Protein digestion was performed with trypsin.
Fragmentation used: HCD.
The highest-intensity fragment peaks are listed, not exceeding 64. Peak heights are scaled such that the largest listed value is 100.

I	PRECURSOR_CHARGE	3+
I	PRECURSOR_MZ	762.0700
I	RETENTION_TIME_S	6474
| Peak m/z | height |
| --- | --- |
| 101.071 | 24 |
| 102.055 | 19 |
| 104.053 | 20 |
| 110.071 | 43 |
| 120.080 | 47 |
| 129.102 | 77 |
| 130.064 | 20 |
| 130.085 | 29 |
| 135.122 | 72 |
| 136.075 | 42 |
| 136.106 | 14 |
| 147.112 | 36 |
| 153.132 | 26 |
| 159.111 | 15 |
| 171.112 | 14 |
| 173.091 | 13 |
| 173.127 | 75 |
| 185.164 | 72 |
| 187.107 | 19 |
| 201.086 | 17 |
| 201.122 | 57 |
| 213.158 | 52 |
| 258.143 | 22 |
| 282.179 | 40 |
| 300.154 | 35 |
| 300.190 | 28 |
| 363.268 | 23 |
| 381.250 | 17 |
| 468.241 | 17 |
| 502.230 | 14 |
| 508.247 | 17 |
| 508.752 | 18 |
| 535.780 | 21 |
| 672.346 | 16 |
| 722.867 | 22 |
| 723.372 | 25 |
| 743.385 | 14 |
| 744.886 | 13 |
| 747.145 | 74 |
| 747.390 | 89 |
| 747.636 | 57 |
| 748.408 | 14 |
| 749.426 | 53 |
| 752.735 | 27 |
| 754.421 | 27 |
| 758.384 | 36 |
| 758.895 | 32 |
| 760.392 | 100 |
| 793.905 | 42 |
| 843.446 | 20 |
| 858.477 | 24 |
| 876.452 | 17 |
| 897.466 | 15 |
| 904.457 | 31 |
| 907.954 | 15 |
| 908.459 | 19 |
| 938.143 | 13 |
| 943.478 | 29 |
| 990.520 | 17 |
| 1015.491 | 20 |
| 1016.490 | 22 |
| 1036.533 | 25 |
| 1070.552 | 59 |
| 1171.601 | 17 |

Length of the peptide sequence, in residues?
24 residues in total.

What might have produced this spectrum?
VLSVAEVAATTATPDGGPRATATK (secure, 99%)

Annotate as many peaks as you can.
m/z 129.102: y1-H2O
m/z 185.164: a2
m/z 1070.552: y11
m/z 213.158: b2
m/z 793.905: y17(2+)
m/z 282.179: b3-H2O
m/z 147.112: y1
m/z 758.384: y16(2+)
m/z 300.154: VAE internal
m/z 943.478: y20(2+)
m/z 130.085: y1-NH3
m/z 300.190: b3
m/z 1036.533: y22(2+)
m/z 723.372: y15(2+)+i
m/z 858.477: y9
m/z 722.867: y15(2+)
m/z 258.143: SVA internal
m/z 535.780: y11(2+)
m/z 843.446: y18(2+)
m/z 102.055: imm(E)
m/z 908.459: y19(2+)+i
m/z 1171.601: y12
m/z 381.250: b4-H2O
m/z 672.346: y14(2+)
m/z 897.466: b19(2+)
m/z 907.954: y19(2+)

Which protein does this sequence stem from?
N-alpha-acetyltransferase 30 (NAA30, Q147X3), residues 105 to 128.